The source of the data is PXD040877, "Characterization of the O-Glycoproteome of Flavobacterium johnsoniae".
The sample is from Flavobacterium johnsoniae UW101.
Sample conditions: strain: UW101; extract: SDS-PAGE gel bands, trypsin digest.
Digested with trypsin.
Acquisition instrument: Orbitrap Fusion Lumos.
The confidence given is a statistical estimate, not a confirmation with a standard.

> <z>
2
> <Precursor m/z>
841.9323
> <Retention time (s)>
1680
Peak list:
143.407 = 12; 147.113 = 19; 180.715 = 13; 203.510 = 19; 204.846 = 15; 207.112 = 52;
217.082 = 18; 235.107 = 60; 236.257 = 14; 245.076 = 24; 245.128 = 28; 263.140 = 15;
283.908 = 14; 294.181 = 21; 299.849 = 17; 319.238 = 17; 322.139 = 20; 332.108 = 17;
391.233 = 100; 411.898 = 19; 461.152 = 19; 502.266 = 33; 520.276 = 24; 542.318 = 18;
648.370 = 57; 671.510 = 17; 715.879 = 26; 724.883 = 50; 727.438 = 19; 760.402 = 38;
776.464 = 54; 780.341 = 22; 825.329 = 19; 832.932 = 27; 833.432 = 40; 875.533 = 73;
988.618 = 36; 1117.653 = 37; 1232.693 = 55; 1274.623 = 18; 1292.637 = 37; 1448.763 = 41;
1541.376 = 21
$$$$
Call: YASEDEIVKKEPFK [99%]
Formula: C77H119N17O25
Calculated mass: 1681.8563 Da
Mass error: -3.7 ppm
Cleavages seen: 13 of 13
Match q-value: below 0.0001
Source protein: 4Fe-4S ferredoxin, iron-sulfur binding domain protein (Fjoh_2539, A5FGW2)
Order not shown by the fragments: none
Peak identities: 147.11 -> y1+ | 207.11 -> a2+ | 217.08 -> int(SE) | 235.11 -> b2+ | 245.08 -> int(ED) | 245.13 -> int(PF) | 294.18 -> y2+ | 322.14 -> b3+ | 332.11 -> int(SED) | 391.23 -> y3+ | 461.15 -> int(SEDE) | 502.27 -> y4-H2O+ | 520.28 -> y4+ | 648.37 -> y5+ | 715.88 -> y12-H2O++ | 724.88 -> y12++ | 760.40 -> y13++ | 776.46 -> y6+ | 832.93 -> p-H2O++ | 833.43 -> p-H2O++ iso1 | 875.53 -> y7+ | 988.62 -> y8+ | 1117.65 -> y9+ | 1232.69 -> y10+ | 1274.62 -> b11-H2O+ | 1292.64 -> b11+ | 1448.76 -> y12+